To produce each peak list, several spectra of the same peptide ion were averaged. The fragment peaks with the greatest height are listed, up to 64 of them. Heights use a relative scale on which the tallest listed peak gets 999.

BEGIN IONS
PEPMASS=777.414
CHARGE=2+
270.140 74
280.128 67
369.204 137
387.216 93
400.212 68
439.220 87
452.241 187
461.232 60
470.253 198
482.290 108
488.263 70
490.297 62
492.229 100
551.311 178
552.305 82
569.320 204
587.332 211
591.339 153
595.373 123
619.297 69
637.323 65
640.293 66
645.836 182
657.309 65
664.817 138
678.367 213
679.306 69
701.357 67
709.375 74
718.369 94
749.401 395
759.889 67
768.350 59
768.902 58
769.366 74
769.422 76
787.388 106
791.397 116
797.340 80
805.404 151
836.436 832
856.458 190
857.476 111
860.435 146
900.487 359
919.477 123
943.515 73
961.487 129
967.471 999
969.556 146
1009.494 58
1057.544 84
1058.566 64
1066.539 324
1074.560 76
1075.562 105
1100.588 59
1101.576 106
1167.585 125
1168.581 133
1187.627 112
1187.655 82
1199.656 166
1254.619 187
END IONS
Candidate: SLVSTVMSASTTTLR
Certainty: 99%
Modifications: none
Monoisotopic mass: 1552.8131 Da
Intensity explained: 51%
Backbone bonds with an ion: 9 of 14
Stretches of unproven order: S1-V3, T12-R15
Ion assignments: y4 = 490.30, y5 = 591.34, y6 = 678.37, y7 = 749.40, y8 = 836.44, y9 = 967.47, y10 = 1066.54, y11 = 1167.59, y12 = 1254.62, b4 = 387.22, b5 = 488.26, b6 = 587.33, b7 = 718.37, b8 = 805.40, y12-NH3²⁺ = 619.30, b4-H2O = 369.20, b5-H2O = 470.25, b6-H2O = 569.32, b8-H2O = 787.39, y11 13C = 1168.58

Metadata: Material from Zea mays was analysed. Fragmentation | CID.